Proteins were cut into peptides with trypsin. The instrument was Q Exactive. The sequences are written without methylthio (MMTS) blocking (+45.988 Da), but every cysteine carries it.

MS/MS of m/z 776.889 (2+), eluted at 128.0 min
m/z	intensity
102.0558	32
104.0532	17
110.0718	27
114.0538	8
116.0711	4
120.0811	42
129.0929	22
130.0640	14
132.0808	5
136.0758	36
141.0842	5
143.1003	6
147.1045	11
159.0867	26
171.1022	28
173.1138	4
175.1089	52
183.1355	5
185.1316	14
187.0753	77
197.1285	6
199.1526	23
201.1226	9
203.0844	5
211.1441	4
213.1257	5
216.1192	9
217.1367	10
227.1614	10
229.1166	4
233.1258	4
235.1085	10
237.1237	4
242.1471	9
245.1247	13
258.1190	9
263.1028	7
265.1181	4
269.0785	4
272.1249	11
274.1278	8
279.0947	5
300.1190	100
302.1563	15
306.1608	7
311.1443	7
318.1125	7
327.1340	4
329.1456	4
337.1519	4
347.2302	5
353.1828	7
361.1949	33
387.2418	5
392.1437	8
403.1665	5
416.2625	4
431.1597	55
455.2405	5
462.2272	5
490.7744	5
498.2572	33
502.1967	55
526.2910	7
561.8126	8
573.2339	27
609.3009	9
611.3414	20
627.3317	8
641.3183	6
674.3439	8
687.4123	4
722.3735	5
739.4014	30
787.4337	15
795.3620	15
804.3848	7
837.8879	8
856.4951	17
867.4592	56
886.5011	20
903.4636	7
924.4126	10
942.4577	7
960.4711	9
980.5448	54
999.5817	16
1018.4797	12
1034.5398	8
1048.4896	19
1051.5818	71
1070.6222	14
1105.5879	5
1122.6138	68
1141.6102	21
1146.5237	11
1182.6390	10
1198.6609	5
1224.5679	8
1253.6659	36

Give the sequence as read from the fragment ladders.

The 2+ precursor ion, m/z 776.889, has neutral mass 1551.763 Da.

y series, read from the C-terminus, starting from water plus a proton (19.018):
y2 361.1949: +342.1771 = a gap that could be R + W
y3 498.2572: +137.0623 = H
y4 611.3414: +113.0842 = L/I
y5 739.4014: +128.0600 = Q
y6 867.4592: +128.0578 = Q
y7 980.5448: +113.0856 = L/I
y8 1051.5818: +71.0370 = A
y9 1122.6138: +71.0320 = A
y10 1253.6659: +131.0521 = M
From the last y ion to the whole peptide (MH+): 299.10 = unidentified residues

b ions read from the N-terminal end; the starting point is a proton (1.007):
b1 114.0538: +113.0465 = A with the terminal +42.01
b 300.1190: +186.0652 = a gap that could be W, or A + D, or E + G
b 431.1597: +131.0407 = M
b 502.1967: +71.0370 = A
b 573.2339: +71.0372 = A

So far the sequence reads (+42.01)-A[186.0652]MAALQQLH[342.1771], with masses in place of the unread parts. L = Leu or Ile.

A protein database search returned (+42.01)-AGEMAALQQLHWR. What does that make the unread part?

186.0652 Da is GE, whose residues add up to 186.064.
342.1771 Da is WR, whose residues add up to 342.180.
Whole peptide: calculated 1551.762 Da, measured 1551.763.

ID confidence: confident
Peak annotations: immonium E at 102.0558, immonium M at 104.0532, immonium H at 110.0718, b1 at 114.0538, internal MA at 203.0844, a3 at 272.1249, b3 at 300.1190, internal GEM at 318.1125, y2 at 361.1949, a4 at 403.1665, b4 at 431.1597, y7++ at 490.7744, y3 at 498.2572, b5 at 502.1967, y8++ at 526.2910, y9++ at 561.8126, b6 at 573.2339, y4 at 611.3414, y10++ at 627.3317, y5-NH3 at 722.3735, y5 at 739.4014, y6 at 867.4592, y7 at 980.5448, y8 at 1051.5818, y9-NH3 at 1105.5879, y9 at 1122.6138, y10 at 1253.6659